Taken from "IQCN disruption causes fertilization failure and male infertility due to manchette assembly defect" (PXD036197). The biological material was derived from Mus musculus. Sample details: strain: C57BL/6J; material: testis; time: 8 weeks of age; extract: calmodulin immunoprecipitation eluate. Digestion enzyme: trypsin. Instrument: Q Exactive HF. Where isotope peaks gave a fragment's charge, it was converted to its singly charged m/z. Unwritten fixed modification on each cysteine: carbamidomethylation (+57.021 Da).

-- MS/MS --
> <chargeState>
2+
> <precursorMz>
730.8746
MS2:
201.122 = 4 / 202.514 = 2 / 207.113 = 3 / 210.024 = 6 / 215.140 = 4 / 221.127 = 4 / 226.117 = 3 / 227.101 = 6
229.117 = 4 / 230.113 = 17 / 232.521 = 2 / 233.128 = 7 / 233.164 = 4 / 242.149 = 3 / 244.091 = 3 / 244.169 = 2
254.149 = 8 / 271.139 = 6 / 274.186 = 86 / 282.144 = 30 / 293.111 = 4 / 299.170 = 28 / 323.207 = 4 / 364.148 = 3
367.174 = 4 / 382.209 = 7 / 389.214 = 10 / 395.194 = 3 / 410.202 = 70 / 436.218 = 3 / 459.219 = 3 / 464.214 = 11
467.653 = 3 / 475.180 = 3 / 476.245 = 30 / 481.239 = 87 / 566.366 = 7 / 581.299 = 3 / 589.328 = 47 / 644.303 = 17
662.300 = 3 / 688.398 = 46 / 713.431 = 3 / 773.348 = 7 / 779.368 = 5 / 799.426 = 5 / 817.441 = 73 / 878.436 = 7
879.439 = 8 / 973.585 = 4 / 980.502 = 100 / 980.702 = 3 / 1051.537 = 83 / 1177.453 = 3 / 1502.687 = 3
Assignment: (-17.03)-QVAQAYEVLSDVR, 0.99
Modifications: cyclisation to pyroglutamate on the N-terminus; Molecular formula: C64H101N17O22; Error: +2.7 ppm; Matched intensity: 85%; Cleavages seen: 9 of 12; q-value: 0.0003; Source protein: DnaJ homolog subfamily B member 3 (Dnajb3, O35723); Position in protein: 48-60; Organism: Mus musculus; Precursor neutral mass: 1459.735 Da; Order not shown by the fragments: Q1-A3, V12-R13
What each peak is: int(LS) at 201.122; int(EV) at 229.117; a3 at 254.149; int(AQA) at 271.139; y2 at 274.186; b3 at 282.144; int(YE) at 293.111; int(VAQ) at 299.170; int(AYE) at 364.148; a4 at 382.209; y3 at 389.214; b4 at 410.202; y4-NH3 at 459.219; b5-NH3 at 464.214; y4 at 476.245; b5 at 481.239; y10-H2O²⁺ at 581.299; y5 at 589.328; b6 at 644.303; y6 at 688.398; b7 at 773.348; y7-H2O at 799.426; y7 at 817.441; y8 at 980.502; y9 at 1051.537